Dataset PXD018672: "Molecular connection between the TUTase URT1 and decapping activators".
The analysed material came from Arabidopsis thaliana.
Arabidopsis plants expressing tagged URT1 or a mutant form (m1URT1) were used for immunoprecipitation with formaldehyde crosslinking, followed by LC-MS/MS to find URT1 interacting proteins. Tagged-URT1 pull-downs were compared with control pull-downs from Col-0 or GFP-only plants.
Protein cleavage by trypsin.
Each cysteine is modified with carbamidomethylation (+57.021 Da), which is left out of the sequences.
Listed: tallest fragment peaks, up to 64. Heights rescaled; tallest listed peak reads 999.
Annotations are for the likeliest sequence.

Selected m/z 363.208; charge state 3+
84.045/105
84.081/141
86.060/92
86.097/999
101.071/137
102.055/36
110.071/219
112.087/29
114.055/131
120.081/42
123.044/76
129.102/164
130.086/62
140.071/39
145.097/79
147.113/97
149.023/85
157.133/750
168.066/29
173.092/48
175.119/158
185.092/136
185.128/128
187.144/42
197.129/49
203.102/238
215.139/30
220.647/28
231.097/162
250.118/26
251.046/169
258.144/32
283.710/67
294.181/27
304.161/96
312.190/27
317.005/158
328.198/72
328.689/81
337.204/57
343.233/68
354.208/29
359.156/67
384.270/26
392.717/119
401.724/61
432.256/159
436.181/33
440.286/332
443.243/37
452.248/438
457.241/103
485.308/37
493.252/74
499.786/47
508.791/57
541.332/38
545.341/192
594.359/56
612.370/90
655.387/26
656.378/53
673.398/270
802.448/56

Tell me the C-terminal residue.
Arginine (R)

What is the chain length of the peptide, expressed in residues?
The peptide has 9 residues.

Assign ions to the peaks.
175.119 y1 +R
304.161 y2 +E
432.256 y3 +K
545.341 y4 +L
673.398 y5 +Q
337.204 y5^2
802.448 y6 +E
401.724 y6^2
452.248 y7^2 +T
508.791 y8^2 +L
185.128 b2 +AL
655.387 y5-H2O
656.378 y5-NH3
328.198 y5-H2O^2
328.689 y5-NH3^2
392.717 y6-H2O^2
443.243 y7-H2O^2
499.786 y8-H2O^2
157.133 a2
187.144 internal-LT-CO
197.129 internal-LT-H2O
203.102 internal-TE-CO
215.139 internal-LT
231.097 internal-TE
258.144 internal-KE
359.156 internal-TEQ
84.045 Imm-E-H2O
84.081 Imm-K-NH3
86.097 Imm-L/I
101.071 Imm-Q
102.055 Imm-E
112.087 Imm-R-NH3

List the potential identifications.
ALTEQLKER 99%